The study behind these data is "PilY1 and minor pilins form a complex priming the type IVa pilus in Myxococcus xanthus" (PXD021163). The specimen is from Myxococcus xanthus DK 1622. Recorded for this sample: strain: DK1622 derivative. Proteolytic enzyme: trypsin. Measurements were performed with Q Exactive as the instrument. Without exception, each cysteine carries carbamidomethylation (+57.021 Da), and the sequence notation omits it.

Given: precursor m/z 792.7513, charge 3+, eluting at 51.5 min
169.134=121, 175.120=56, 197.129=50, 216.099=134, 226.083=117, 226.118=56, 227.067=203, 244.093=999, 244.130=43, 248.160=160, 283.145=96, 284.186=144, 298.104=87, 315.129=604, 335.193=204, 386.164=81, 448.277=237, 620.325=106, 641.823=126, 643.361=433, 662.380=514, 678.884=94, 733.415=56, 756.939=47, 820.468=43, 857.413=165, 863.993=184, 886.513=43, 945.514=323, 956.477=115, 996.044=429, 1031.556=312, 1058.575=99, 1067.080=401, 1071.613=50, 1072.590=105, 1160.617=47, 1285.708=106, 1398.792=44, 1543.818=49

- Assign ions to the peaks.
  - y2 +TK, 248.160
- y3 +S, 335.193
- y4 +I, 448.277
- y6 +GD, 620.325
- y7 +I, 733.415
- y10 +PIE, 1072.590
- y12 +GR, 1285.708
- y12 2+, 643.361
- y13 +L, 1398.792
- y15 2+ +QL, 820.468
- y16 2+ +S, 863.993
- y17 2+ +Y, 945.514
- y18 2+ +T, 996.044
- y19 2+ +A, 1031.556
- y20 2+ +A, 1067.080
- b2 +DQ, 244.093
- b3 +A, 315.129
- b4 +A, 386.164
- y20-NH3 2+, 1058.575
- b2-H2O, 226.083
- b2-NH3, 227.067
- b3-NH3, 298.104
- b18-NH3 2+, 956.477
- a2, 216.099
- internal AAT-H2O, 226.118
- internal AAT, 244.130

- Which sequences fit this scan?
  DQAATYSQLLGRPIEIGDISTK 99%